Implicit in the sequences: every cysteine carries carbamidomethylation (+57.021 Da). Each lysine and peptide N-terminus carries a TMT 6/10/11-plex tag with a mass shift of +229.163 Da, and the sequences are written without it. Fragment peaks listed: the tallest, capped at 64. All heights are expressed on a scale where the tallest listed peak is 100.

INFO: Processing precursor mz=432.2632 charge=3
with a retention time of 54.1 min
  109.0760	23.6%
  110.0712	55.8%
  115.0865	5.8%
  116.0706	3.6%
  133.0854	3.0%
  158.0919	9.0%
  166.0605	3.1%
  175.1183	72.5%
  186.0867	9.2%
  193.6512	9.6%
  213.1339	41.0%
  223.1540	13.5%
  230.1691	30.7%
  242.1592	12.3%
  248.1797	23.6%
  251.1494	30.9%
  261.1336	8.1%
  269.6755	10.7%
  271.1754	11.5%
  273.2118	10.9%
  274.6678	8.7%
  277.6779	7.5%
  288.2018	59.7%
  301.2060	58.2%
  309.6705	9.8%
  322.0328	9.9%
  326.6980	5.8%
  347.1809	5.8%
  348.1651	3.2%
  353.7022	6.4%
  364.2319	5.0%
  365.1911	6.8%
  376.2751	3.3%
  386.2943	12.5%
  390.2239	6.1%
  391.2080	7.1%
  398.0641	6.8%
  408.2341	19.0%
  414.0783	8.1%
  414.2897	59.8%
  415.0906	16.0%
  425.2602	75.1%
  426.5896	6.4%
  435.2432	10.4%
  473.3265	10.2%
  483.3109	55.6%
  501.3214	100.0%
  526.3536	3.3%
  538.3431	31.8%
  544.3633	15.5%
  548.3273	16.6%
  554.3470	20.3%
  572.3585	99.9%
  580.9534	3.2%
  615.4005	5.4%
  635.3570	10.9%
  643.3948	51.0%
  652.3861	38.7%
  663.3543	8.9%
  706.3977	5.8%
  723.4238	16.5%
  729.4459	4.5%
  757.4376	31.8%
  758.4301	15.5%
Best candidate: AISAANLHLR (secure)
Intensity explained: 82%
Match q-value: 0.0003
From protein: Pre-mRNA-processing-splicing factor 8 (Prpf8, Q99PV0)
Position in protein: 2077-2086
Taxon: Mus musculus
Observed mass: 1293.768 Da
Order taken from the database: none
Fragment assignments:
  501.3214 b3
  572.3585 b4
  425.2602 y3
  175.1183 y1
  414.2897 b2
  288.2018 y2
  301.2060 b1
  110.0712 immonium H
  483.3109 b3-18
  643.3948 b5
  213.1339 y3(2+)
  652.3861 y5
  757.4376 b6
  538.3431 y4
  251.1494 int(LH)
  230.1691 tag ion
  554.3470 b4-18
  408.2341 y3-17
  723.4238 y6
  544.3633 a4
  223.1540 int(LH-28)
  386.2943 a2
  271.1754 y2-17
  635.3570 y5-17
  273.2118 a1
  269.6755 y4(2+)
  473.3265 a3
  186.0867 int(AN)
  158.0919 y1-17
  365.1911 int(NLH)
  426.5896 prec-17(3+)
  353.7022 y6-17(2+)
  326.6980 y5(2+)
  706.3977 y6-17
  615.4005 a5
  364.2319 int(LHL)
  729.4459 a6

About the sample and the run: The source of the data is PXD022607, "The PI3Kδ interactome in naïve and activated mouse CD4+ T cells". The sample was taken from Mus musculus. Conditions of this sample: material: CD4+ T cell blasts; extract: streptavidin affinity purification; mixed: p110δ-AviTag vs control pull-down, unstimulated vs TCR-stimulated. Proteolysis: trypsin. The mass spectrometer used was Q Exactive Plus, with HCD as the fragmentation method.